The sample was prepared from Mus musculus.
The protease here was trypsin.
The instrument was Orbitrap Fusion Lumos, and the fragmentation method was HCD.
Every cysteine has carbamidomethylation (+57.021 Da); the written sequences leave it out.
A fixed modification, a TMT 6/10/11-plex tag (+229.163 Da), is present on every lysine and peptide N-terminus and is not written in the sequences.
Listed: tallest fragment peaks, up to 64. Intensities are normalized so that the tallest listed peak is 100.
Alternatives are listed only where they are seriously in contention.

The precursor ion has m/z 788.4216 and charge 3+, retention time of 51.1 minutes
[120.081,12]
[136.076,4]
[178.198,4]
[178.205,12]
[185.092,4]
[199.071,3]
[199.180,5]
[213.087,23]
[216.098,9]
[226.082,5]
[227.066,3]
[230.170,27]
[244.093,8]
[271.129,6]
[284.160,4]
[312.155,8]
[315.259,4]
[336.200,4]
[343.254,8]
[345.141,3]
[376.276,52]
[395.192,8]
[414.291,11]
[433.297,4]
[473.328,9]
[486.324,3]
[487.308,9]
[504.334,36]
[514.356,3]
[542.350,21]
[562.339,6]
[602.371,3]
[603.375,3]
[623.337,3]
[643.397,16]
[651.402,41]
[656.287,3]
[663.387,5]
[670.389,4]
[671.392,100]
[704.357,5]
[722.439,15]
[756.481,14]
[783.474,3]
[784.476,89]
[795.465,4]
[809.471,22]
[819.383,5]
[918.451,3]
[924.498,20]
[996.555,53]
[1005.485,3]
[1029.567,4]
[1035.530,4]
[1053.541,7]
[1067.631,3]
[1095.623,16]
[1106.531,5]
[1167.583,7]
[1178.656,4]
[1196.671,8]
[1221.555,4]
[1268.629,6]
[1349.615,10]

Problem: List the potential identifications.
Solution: {"LAQELPDVTNEDSAFQK": "99%"}

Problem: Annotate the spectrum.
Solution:
ion	m/z
b4	671.392
b5	784.476
b7	996.555
y1	376.276
y3	651.402
y2	504.334
intact tag	230.170
internal-PD	213.087
y5	809.471
b3	542.350
y6	924.498
a4	643.397
b8	1095.623
y4	722.439
a5	756.481
immonium F	120.081
b2	414.291
y2-NH3	487.308
internal-TN	216.098
b9	1196.671
internal-PDV	312.155
b1	343.254
internal-NE	244.093
y7	1053.541
y8	1167.583
y9	1268.629
internal-NE-H2O	226.082
a1	315.259
internal-PD-CO	185.092
y7-H2O	1035.530
b9-H2O	1178.656
a8	1067.631
internal-PDVTNE	656.287
internal-TNE	345.141
y2-H2O	486.324
a3	514.356

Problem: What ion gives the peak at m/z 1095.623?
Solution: The m/z 1095.623 peak is b8, meaning the first 8 residues (LAQELPDV), charge 1+.